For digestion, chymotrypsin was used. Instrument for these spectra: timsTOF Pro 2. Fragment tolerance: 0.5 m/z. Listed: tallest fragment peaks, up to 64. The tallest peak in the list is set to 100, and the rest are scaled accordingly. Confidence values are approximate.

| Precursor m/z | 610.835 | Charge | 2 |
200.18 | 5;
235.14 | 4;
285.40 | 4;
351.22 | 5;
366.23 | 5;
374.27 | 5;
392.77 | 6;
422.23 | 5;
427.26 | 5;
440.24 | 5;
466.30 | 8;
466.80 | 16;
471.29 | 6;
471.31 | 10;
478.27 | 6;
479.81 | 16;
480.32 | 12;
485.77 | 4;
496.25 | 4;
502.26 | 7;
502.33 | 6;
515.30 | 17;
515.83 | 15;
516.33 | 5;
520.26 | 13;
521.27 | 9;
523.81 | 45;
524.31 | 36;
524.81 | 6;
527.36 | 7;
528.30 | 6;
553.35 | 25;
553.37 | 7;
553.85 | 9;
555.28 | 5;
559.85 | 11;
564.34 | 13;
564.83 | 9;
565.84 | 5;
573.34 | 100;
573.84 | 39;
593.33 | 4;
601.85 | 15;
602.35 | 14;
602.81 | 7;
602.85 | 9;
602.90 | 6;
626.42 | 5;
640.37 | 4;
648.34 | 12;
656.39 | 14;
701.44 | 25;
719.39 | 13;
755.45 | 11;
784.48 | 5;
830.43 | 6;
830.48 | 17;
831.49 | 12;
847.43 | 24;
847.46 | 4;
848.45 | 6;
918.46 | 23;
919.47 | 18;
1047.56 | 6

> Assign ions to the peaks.
573.34 y6+
523.81 b9++
701.44 y7+
553.35 y10++
847.43 b7+
918.46 b8+
830.48 y8+
479.81 y9++
601.85 prec-H2O++
719.39 b6+
520.26 b4+
648.34 b5+
555.28 y6-H2O+
235.14 a2+

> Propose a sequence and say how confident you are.
DFKEKAQAKVG (prob. 99%)

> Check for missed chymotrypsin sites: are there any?
1: after F2.

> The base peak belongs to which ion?
The identity of the m/z 573.34 peak is y6+: the last 6 residues (AQAKVG), charge 1+.